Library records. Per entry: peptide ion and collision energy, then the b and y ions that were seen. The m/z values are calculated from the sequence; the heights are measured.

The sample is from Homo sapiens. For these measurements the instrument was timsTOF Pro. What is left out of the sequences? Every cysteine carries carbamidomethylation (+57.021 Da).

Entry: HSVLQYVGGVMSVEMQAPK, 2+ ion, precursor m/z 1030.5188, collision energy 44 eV
#1 moz:315.203, I:100, label:y3
#2 moz:324.167, I:78, label:b3
#3 moz:437.251, I:57, label:b4
#4 moz:565.309, I:91, label:b5
#5 moz:703.344, I:59, label:y6
#6 moz:728.373, I:57, label:b6
#7 moz:827.441, I:75, label:b7
#8 moz:889.445, I:19, label:y8
#9 moz:1040.552, I:48, label:b10
#10 moz:1171.593, I:46, label:b11
#11 moz:1176.575, I:57, label:y11
#12 moz:1233.597, I:35, label:y12
#13 moz:1623.787, I:54, label:y15

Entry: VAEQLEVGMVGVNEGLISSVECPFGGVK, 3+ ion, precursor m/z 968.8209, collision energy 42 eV
#1 moz:428.214, I:77, label:b4
#2 moz:583.779, I:61, label:y11++
#3 moz:604.345, I:56, label:y6
#4 moz:640.321, I:61, label:y12++
#5 moz:670.341, I:62, label:b6
#6 moz:764.376, I:47, label:y7
#7 moz:769.409, I:82, label:b7
#8 moz:893.419, I:41, label:y8
#9 moz:992.487, I:60, label:y9
#10 moz:1056.539, I:36, label:b10
#11 moz:1113.561, I:47, label:b11
#12 moz:1118.061, I:100, label:y22++
#13 moz:1166.551, I:66, label:y11

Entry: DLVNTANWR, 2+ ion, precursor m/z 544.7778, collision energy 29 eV
#1 moz:229.118, I:100, label:b2
#2 moz:361.198, I:47, label:y2
#3 moz:475.241, I:7, label:y3
#4 moz:546.278, I:83, label:y4
#5 moz:647.326, I:60, label:y5
#6 moz:761.369, I:24, label:y6
#7 moz:860.437, I:58, label:y7

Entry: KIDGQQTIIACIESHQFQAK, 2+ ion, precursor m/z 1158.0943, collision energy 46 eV
#1 moz:621.336, I:49, label:y5
#2 moz:758.394, I:76, label:y6
#3 moz:884.484, I:31, label:b8
#4 moz:974.469, I:100, label:y8
#5 moz:997.568, I:51, label:b9
#6 moz:1087.553, I:37, label:y9
#7 moz:1247.584, I:8, label:y10

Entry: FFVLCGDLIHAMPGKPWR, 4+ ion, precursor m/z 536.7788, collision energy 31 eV
#1 moz:458.251, I:53, label:y3
#2 moz:643.367, I:38, label:y5
#3 moz:740.420, I:51, label:y6
#4 moz:819.406, I:100, label:y14++
#5 moz:871.461, I:44, label:y7
#6 moz:942.498, I:38, label:y8
#7 moz:1079.557, I:79, label:y9
#8 moz:1192.641, I:30, label:y10
#9 moz:1202.603, I:34, label:b10

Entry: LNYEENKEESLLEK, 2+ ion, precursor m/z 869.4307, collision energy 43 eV
#1 moz:276.155, I:100, label:y2
#2 moz:389.239, I:56, label:y3
#3 moz:502.324, I:57, label:y4
#4 moz:520.240, I:38, label:b4
#5 moz:649.283, I:46, label:b5
#6 moz:718.398, I:74, label:y6
#7 moz:763.326, I:49, label:b6
#8 moz:1020.463, I:41, label:b8
#9 moz:1089.579, I:28, label:y9
#10 moz:1218.621, I:55, label:y10
#11 moz:1349.622, I:38, label:b11

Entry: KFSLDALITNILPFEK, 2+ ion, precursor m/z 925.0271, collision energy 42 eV
#1 moz:520.277, I:86, label:y4
#2 moz:591.314, I:54, label:b5
#3 moz:633.361, I:59, label:y5
#4 moz:662.351, I:35, label:b6
#5 moz:746.445, I:58, label:y6
#6 moz:775.435, I:59, label:b7
#7 moz:860.488, I:56, label:y7
#8 moz:888.519, I:38, label:b8
#9 moz:961.535, I:100, label:y8
#10 moz:1074.619, I:18, label:y9
#11 moz:1103.609, I:29, label:b10
#12 moz:1216.694, I:39, label:b11
#13 moz:1258.741, I:30, label:y11

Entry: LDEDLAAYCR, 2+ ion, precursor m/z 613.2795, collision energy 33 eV
#1 moz:473.188, I:41, label:b4
#2 moz:498.213, I:84, label:y3
#3 moz:569.250, I:36, label:y4
#4 moz:640.287, I:100, label:y5
#5 moz:657.309, I:45, label:b6
#6 moz:753.371, I:51, label:y6
#7 moz:868.398, I:63, label:y7
#8 moz:997.441, I:22, label:y8
#9 moz:1112.468, I:5, label:y9

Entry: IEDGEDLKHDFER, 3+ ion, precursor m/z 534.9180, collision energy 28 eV
#1 moz:358.161, I:39, label:b3
#2 moz:451.230, I:37, label:y3
#3 moz:530.265, I:81, label:y8++
#4 moz:566.257, I:45, label:y4
#5 moz:623.297, I:78, label:y10++
#6 moz:680.810, I:100, label:y11++
#7 moz:703.316, I:44, label:y5
#8 moz:745.331, I:57, label:y12++
#9 moz:831.411, I:46, label:y6
#10 moz:944.495, I:35, label:y7
#11 moz:1059.522, I:20, label:y8
#12 moz:1245.586, I:23, label:y10

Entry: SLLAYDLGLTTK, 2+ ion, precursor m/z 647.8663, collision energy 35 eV
#1 moz:314.207, I:62, label:b3
#2 moz:349.208, I:52, label:y3
#3 moz:385.245, I:35, label:b4
#4 moz:462.292, I:70, label:y4
#5 moz:519.314, I:44, label:y5
#6 moz:632.398, I:50, label:y6
#7 moz:663.335, I:39, label:b6
#8 moz:747.425, I:33, label:y7
#9 moz:910.488, I:34, label:y8
#10 moz:981.525, I:100, label:y9
#11 moz:1094.609, I:6, label:y10

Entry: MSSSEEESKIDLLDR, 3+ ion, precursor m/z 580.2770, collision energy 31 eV
#1 moz:516.314, I:73, label:y4
#2 moz:631.341, I:61, label:y5
#3 moz:717.360, I:63, label:y12++
#4 moz:744.425, I:72, label:y6
#5 moz:760.876, I:100, label:y13++
#6 moz:804.392, I:93, label:y14++
#7 moz:872.520, I:72, label:y7
#8 moz:959.552, I:50, label:y8
#9 moz:1088.595, I:41, label:y9
#10 moz:1217.637, I:60, label:y10

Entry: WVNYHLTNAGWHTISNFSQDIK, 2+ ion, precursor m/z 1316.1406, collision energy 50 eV
#1 moz:590.314, I:65, label:y5
#2 moz:737.383, I:100, label:y6
#3 moz:813.404, I:48, label:b6
#4 moz:914.452, I:50, label:b7
#5 moz:1028.495, I:72, label:b8
#6 moz:1152.589, I:17, label:y10
#7 moz:1342.633, I:50, label:b11

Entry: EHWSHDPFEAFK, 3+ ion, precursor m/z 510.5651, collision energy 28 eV
#1 moz:365.218, I:60, label:y3
#2 moz:396.657, I:89, label:b6++
#3 moz:453.188, I:42, label:b3
#4 moz:494.261, I:100, label:y4
#5 moz:495.738, I:55, label:y8++
#6 moz:540.220, I:47, label:b4
#7 moz:632.293, I:52, label:y10++
#8 moz:641.329, I:46, label:y5
#9 moz:738.382, I:13, label:y6
#10 moz:792.306, I:61, label:b6
#11 moz:853.409, I:37, label:y7
#12 moz:990.468, I:18, label:y8
#13 moz:1036.427, I:54, label:b8
#14 moz:1165.470, I:29, label:b9